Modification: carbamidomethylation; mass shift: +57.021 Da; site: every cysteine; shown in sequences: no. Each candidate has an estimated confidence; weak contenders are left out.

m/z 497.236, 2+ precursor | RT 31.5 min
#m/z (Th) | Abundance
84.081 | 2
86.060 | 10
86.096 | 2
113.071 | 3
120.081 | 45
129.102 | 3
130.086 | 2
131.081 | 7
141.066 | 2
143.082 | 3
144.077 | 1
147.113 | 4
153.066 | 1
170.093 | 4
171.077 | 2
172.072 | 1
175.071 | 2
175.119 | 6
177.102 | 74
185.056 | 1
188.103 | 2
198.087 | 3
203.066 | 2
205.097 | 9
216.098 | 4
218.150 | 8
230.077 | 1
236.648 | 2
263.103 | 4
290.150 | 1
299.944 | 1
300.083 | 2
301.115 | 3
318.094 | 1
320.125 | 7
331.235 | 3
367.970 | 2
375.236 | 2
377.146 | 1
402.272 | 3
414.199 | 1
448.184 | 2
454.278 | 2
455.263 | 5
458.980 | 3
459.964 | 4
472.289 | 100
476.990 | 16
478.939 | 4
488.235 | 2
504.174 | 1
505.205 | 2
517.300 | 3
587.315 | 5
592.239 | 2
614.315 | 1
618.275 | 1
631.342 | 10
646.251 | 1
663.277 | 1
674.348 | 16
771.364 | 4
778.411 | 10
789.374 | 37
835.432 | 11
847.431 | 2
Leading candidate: GFDSDPSIR (confidence 0.99)
Modifications: none; Theoretical neutral mass: 992.4563 Da; Matched intensity: 68%; Bonds covered: 6 of 8; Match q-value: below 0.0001; Organism: Pisum sativum; Neutral mass: 992.457 Da; Residues the ladder does not order: G1-F2, S7-I8
Assignments: imm. L/I 86.096 | imm. F 120.081 | int DS-CO 175.071 | y1 175.119 | a2 177.102 | int DS-H2O 185.056 | int DS 203.066 | b2 205.097 | y4^2+ 236.648 | int FD 263.103 | int DSD-H2O 300.083 | int DSD 318.094 | b3 320.125 | y3 375.236 | y4-H2O 454.278 | y4-NH3 455.263 | y4 472.289 | p-H2O^2+ 488.235 | b5-H2O 504.174 | y5 587.315 | y6 674.348 | y7-H2O 771.364 | y7 789.374

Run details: Species sampled: Lathyrus oleraceus. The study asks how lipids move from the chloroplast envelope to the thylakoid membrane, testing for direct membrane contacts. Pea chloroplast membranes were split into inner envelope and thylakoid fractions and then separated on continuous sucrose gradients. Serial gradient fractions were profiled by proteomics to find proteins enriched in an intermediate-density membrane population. The peptides come from proteins digested with trypsin. Which instrument? Orbitrap Eclipse.